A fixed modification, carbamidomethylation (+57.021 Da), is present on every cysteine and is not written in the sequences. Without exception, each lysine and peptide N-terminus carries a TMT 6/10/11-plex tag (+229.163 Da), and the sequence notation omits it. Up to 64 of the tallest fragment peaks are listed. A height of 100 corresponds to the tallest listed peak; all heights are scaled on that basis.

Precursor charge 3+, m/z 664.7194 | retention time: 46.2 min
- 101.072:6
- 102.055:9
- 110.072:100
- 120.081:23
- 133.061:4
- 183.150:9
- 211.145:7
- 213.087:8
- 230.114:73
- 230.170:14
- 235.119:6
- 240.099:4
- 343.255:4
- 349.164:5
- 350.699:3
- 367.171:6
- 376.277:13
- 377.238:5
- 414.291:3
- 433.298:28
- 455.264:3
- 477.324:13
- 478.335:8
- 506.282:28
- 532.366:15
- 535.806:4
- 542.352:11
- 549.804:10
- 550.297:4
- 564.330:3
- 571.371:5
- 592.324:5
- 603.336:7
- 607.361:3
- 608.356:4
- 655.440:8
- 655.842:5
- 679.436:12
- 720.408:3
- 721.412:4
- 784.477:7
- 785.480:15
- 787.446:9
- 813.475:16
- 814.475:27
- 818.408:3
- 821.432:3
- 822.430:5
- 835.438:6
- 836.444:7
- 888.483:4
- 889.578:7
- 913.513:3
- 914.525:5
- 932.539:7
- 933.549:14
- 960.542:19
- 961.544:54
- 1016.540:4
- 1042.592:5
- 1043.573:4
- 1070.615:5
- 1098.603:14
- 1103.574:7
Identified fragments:
- y1 +K, 376.277
- y2 +G, 433.298
- y3 +V, 532.366
- y4 +F, 679.436
- y6 +PL, 889.578
- b1 +I, 343.255
- b3 +VE, 571.371
- b5 +SE, 787.446
- b6 +T, 888.483
- b7 +Q, 1016.540
- b8 +S, 1103.574
- imm Q, 101.072
- imm E, 102.055
- imm F, 120.081
- tag ion, 230.170
Proposed sequence: IVESETQSPLFVGK
Reliability: firm, 99%
Monoisotopic mass: 1991.1345 Da; Precursor error: +0.9 ppm; Explained intensity: 22%; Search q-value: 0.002; Peptide ends: one end was not made by the enzyme; Order not shown by the fragments: V2-E3, S4-E5, P9-L10

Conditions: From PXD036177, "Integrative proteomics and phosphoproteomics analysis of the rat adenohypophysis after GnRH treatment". Sample organism: Rattus norvegicus. The sample: material: adenohypophysis; multiplexed conditions: negative control and GnRH (gonadorelin) treated. The proteins were cleaved with trypsin. Instrument used: Q Exactive HF. Fragmentation used: HCD.